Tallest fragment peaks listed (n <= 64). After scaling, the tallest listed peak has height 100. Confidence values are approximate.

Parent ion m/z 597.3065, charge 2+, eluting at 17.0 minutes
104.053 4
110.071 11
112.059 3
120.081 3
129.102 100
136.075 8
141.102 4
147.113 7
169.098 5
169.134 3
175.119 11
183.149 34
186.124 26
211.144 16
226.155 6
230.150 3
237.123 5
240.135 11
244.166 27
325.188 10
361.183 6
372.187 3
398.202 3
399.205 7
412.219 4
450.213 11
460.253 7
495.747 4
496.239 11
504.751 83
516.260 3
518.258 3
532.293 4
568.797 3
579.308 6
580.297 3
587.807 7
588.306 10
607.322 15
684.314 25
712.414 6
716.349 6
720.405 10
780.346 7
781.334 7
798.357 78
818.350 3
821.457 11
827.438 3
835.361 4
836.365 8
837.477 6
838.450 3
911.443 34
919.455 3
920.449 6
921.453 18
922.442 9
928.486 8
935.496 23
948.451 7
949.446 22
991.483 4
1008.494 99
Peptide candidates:
  GKPLNSFGMSR (very likely)
Modified residues: none
Molecular formula: C51H84N16O15S
Calculated monoisotopic mass: 1192.6023 Da
Explained intensity: 54%
Protein's organism: Akkermansia muciniphila
Order not shown by the fragments: S6-F7, G8-S10
Fragment annotation:
175.12: y1 +R
450.21: y4 +GMS
684.31: y6 +SF
798.36: y7 +N
911.44: y8 +L
1008.49: y9 +P
504.75: y9++
568.80: y10++ +K
186.12: b2 +GK
780.35: y7-H2O
781.33: y7-NH3
495.75: y9-H2O++
496.24: y9-NH3++
169.10: b2-NH3
588.31: parent-H2O++
183.15: PL-CO internal
211.14: PL internal
226.16: KP internal
325.19: PLN internal
412.22: PLNS internal
104.05: M immonium
120.08: F immonium

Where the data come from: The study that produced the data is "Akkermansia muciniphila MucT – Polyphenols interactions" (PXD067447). Sample origin: Akkermansia muciniphila ATCC BAA-835. Digestion of the proteins employed trypsin. Instrument = Orbitrap Exploris 480; fragmentation = HCD.